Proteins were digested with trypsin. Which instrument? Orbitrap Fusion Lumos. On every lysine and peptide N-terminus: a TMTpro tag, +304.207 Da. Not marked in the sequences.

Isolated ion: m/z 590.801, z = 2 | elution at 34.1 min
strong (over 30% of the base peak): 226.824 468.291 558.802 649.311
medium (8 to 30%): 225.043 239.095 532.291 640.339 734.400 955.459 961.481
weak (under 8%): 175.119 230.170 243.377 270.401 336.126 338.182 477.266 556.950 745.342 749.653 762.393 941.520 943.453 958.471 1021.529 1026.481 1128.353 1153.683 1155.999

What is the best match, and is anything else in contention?
GDGDIPM(+15.99)R
Certainty: very strong

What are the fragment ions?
[(558.802, "parent-CH4SO(2+)"), (649.311, "b4"), (468.291, "y4-CH4SO"), (532.291, "y4"), (734.400, "a5"), (640.339, "y6-CH4SO"), (175.119, "y1"), (762.393, "b5"), (477.266, "b2")]